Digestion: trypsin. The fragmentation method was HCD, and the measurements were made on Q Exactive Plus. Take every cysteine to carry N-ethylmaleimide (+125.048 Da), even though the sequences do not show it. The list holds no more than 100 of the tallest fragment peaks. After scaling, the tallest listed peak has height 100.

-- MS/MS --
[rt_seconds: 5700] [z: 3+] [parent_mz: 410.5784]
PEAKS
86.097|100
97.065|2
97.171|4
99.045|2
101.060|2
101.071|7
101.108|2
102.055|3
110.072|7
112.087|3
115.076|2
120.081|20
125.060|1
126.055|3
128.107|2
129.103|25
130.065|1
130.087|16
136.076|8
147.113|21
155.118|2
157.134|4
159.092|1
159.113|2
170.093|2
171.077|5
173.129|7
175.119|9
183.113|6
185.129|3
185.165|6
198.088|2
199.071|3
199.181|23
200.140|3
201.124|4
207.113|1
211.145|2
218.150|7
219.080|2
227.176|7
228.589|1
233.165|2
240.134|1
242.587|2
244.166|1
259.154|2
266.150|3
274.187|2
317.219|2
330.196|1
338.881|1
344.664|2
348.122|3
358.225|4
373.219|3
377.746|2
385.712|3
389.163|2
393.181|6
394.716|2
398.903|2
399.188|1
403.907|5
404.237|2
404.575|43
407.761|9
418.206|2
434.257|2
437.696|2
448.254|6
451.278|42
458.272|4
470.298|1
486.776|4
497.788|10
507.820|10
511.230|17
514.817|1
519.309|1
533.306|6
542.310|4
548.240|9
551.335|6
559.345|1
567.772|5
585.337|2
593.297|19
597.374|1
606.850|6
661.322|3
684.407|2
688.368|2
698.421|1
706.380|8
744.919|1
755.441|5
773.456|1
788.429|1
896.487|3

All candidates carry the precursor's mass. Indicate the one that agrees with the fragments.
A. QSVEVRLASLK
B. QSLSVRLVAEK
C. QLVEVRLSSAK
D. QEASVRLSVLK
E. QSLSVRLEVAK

QSLSVRLEVAK (E). Matched b and y ions: 4 for A, 8 for B, 4 for C, 3 for D and 11 for E.

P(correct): 99%
Peak identities: immonium L/I = 86.10 | a1 = 101.07 | immonium K = 101.11 | immonium E = 102.06 | immonium R-NH3 = 112.09 | y1-H2O = 129.10 | y1-NH3 = 130.09 | y1 = 147.11 | y3++ = 159.11 | b2-H2O = 198.09 | b2-NH3 = 199.07 | y2-H2O = 200.14 | y2-NH3 = 201.12 | y2 = 218.15 | y3 = 317.22 | y9+++ = 338.88 | y6++ = 358.23 | b4-NH3 = 399.19 | precursor-H2O+++ = 404.58 | y7++ = 407.76 | b8-H2O++ = 448.25 | y8++ = 451.28 | b9-H2O++ = 497.79 | y9++ = 507.82 | b10-H2O++ = 533.31 | b10++ = 542.31 | y10++ = 551.34 | y5 = 559.35 | y6-NH3 = 698.42 | b8-NH3 = 896.49